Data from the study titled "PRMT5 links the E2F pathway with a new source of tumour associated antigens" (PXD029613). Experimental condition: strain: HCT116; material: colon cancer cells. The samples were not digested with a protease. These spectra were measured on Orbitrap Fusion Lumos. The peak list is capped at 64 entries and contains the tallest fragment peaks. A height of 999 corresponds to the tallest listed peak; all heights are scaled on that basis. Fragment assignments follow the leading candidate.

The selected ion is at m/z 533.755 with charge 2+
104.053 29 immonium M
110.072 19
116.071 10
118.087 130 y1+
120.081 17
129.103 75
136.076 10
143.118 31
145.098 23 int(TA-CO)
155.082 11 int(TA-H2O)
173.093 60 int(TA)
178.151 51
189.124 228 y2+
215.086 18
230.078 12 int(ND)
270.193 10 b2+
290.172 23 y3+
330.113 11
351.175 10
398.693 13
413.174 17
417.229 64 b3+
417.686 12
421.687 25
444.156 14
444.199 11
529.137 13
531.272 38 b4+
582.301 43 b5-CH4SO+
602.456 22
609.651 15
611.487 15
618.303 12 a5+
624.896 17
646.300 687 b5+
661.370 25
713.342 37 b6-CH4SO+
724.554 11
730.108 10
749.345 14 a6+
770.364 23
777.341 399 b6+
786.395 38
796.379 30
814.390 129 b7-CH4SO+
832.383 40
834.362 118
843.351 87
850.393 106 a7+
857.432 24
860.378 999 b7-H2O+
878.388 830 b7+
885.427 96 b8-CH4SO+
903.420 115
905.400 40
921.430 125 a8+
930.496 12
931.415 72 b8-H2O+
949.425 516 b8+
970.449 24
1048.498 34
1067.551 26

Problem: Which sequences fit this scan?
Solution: RLM(ox)NDMTAV
Match confidence: 99%

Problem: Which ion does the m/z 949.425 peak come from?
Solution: Ion: b8+. m/z: 949.425. Corresponds to the first 8 residues (RLMNDMTA), charge 1+.

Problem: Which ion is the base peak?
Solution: The signal at m/z 860.378 corresponds to b7-H2O+, namely the first 7 residues (RLMNDMT), charge 1+ after loss of water.

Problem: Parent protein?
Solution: Heat shock protein 105 kDa (HSPH1, Q92598), residues 169 to 177.

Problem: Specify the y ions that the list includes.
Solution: y1, y2 and y3.